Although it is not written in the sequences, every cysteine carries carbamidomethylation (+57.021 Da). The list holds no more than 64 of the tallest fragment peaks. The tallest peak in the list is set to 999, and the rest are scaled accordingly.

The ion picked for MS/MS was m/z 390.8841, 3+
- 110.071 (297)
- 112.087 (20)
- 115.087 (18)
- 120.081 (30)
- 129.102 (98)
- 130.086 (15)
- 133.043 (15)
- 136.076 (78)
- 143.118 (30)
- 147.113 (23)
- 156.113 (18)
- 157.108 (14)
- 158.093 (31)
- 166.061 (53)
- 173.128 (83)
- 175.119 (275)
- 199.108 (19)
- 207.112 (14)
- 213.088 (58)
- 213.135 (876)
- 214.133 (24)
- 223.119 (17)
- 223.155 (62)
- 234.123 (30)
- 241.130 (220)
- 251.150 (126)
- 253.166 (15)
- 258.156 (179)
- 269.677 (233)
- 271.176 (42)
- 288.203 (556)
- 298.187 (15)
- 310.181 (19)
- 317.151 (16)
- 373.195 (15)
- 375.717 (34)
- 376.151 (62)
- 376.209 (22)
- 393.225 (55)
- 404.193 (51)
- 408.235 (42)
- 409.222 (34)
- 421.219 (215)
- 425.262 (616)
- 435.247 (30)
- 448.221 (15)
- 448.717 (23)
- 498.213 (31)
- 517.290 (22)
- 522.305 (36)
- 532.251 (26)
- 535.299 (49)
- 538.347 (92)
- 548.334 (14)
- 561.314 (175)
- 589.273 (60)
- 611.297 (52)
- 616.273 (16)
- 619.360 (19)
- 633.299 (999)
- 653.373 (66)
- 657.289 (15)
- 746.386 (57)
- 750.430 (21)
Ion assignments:
175.12,y1
288.20,y2
425.26,y3
213.14,y3²⁺
538.35,y4
269.68,y4²⁺
653.37,y5
750.43,y6
375.72,y6²⁺
535.30,y8²⁺
258.16,b2
421.22,b3
633.30,b5
317.15,b5²⁺
746.39,b6
157.11,y1-H2O
158.09,y1-NH3
271.18,y2-NH3
408.24,y3-NH3
241.13,b2-NH3
404.19,b3-NH3
616.27,b5-NH3
393.23,a3
213.09,internal PD
223.16,internal IH-CO
251.15,internal IH
376.15,internal YPD
532.25,internal RYPD
110.07,H immonium
112.09,R-NH3 immonium
136.08,Y immonium
First choice: TRYPDIHLR (99%)
Formula: C52H83N17O14 | Monoisotopic mass: 1169.6305 Da | Precursor neutral mass: 1169.630 Da | Stretches of unproven order: none

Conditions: Fragmentation = HCD. Material: synthetic peptides.